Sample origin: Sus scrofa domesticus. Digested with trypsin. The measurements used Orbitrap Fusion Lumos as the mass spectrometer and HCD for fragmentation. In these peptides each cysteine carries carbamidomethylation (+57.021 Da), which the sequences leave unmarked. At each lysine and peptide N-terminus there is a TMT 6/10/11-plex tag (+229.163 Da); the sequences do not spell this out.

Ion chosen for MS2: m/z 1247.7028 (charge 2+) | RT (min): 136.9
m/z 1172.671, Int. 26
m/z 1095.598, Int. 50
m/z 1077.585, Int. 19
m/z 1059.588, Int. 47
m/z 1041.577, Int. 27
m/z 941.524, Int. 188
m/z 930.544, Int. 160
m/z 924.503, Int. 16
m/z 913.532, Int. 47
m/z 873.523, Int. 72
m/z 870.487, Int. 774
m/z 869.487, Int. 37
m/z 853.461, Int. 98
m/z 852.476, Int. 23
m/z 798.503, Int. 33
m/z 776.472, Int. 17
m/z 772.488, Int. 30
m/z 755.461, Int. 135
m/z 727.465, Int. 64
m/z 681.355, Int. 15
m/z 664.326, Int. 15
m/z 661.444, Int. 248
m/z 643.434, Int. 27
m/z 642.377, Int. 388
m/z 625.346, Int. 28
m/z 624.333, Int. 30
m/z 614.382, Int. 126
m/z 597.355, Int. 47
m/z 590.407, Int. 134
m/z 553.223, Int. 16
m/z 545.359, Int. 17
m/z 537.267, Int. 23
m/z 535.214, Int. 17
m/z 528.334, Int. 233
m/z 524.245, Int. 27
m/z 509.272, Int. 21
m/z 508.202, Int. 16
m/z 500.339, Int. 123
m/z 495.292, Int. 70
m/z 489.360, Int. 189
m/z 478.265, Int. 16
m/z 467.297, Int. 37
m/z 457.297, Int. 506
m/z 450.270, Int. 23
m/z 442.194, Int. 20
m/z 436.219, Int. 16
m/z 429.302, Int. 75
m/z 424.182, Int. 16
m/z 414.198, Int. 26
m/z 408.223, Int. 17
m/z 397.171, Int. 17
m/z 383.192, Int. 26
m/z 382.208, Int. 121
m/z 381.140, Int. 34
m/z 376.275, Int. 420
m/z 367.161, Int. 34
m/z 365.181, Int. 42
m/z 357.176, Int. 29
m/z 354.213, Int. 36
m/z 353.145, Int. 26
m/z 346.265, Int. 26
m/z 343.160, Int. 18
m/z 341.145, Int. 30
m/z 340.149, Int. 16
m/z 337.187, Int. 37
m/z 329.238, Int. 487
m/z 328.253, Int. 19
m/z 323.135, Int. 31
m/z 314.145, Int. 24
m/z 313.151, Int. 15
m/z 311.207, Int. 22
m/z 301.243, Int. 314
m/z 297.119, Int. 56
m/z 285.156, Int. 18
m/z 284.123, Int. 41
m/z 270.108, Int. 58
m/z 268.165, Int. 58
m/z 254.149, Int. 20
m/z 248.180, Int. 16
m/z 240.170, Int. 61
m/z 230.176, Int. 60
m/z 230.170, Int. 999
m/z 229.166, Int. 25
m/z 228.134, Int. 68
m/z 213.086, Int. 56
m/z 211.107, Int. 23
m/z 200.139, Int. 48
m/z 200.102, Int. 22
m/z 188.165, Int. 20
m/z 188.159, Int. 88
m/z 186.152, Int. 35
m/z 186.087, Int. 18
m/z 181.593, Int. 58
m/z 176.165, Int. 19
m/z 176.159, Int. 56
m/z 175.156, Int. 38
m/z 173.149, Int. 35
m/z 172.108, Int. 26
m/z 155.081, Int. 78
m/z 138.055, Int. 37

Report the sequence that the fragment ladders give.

Converting the precursor at m/z 1247.7028 (2+) to neutral mass gives 2493.391 Da.

y series, C-terminal end first, starting from the mass of water plus a proton (19.018):
y1 376.275: +357.257 = K(+229.16)
y2 489.360: +113.085 = L/I
y3 590.407: +101.047 = T
y4 661.444: +71.037 = A
y5 776.472: +115.028 = D
y6 873.523: +97.051 = P
y7 930.544: +57.021 = G
y8 1059.588: +129.044 = E
y9 1172.671: +113.083 = L/I
The gap from the last y ion to the whole peptide (MH+) is 1321.73, which corresponds to a gap, left open

From a start of one proton (1.007), the b ions read from the N-terminal end:
b1 329.238: +328.231 = V with the terminal +229.16
b2 457.297: +128.059 = Q
b3 528.334: +71.037 = A
b4 642.377: +114.043 = N
b5 755.461: +113.084 = L/I
b6 870.487: +115.026 = D
b7 941.524: +71.037 = A
b9 1095.598: +154.074 = tentatively G + P, order unknown

Across the two ladders, b 1095.598 to the complement of y 1172.671: 227.14 = tentatively A + R, or L/I + N, or Q + V, order unknown

Together the steps give VQANLDA<gap 154.074><gap 227.14>LEGPDATLK, with each open stretch written as its mass. I and L are not distinguished.

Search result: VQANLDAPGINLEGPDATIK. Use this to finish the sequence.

154.074 Da is PG, whose residues add up to 154.074.
227.14 Da is IN, whose residues add up to 227.127.
The whole peptide comes to 2493.384 Da, against 2493.391 measured.

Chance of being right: 0.99
Assignments:
cleaved tag 230.170
b6 870.487
b2 457.297
b1 329.238
y1 376.275
b4 642.377
a1 301.243
y4 661.444
b3 528.334
y2 489.360
b7 941.524
y7 930.544
b5 755.461
y3 590.407
a4 614.382
a3 500.339
internal-PGIN 382.208
b6-NH3 853.461
internal-PG 155.081
a2 429.302
y6 873.523
internal-PGINL 495.292
internal-NL 228.134
a5 727.465
internal-PGI 268.165
internal-GPD 270.108
internal-PD 213.086
b9 1095.598
internal-NL-CO 200.139
a7 913.532
y8 1059.588
internal-DAP 284.123
internal-DAPG 341.145
internal-PGINLE 624.333
internal-NLE 357.176
b4-NH3 625.346
y4-H2O 643.434
y8-H2O 1041.577
internal-ANLD 414.198
y9 1172.671
internal-QA-CO 172.108
internal-QAN 314.145
b6-H2O 852.476
internal-QA 200.102
b9-H2O 1077.585
internal-AN 186.087
internal-GIN 285.156
internal-NLD 343.160
y5 776.472
b7-NH3 924.503